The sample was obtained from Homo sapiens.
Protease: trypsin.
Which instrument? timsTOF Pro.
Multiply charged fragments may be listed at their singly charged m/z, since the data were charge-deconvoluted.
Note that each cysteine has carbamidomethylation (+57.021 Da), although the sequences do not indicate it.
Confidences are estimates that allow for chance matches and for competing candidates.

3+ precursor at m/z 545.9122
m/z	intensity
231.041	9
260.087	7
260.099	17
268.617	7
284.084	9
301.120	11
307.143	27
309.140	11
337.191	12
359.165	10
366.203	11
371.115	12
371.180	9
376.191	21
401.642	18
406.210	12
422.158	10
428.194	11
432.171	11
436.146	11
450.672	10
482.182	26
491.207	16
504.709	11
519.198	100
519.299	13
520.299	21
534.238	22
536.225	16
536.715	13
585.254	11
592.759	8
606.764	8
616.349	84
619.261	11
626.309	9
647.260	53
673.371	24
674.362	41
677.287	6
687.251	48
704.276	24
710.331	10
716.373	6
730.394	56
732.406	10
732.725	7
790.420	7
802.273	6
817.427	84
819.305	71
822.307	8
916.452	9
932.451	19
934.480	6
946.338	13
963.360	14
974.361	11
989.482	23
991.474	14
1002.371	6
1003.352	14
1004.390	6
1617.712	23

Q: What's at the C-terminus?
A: Lysine (K).

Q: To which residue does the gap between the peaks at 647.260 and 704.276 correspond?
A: The difference is 57.016, which corresponds to glycine (G), residue mass 57.021.

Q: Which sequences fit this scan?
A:
1. RDSCQGDSGGPLVCK [0.99]

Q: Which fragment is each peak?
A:
519.198,b4
616.349,y5
817.427,y8
819.305,b7
730.394,y7
647.260,b5
687.251,b6-NH3
307.143,y2
482.182,b9 2+
673.371,y6
704.276,b6
989.482,y10
932.451,y9
401.642,b7-NH3 2+
260.099,b4 2+
491.207,a4
1003.352,b10-NH3
963.360,b9
519.299,y4
946.338,b9-NH3
337.191,y6 2+
406.210,y3
619.261,a5
359.165,b3
606.764,b12-H2O 2+
260.087,internal GDS
1002.371,b10-H2O
802.273,b7-NH3

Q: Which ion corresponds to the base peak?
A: m/z 519.198: b4, the first 4 residues (RDSC), charge 1+.

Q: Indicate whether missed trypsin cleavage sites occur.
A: The missed-cleavage count is 1, with no cut after R1.

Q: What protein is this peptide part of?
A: Tryptase beta-2 (TPSB2, P20231), residues 217 to 231; it is shared, with other genes numbering 1.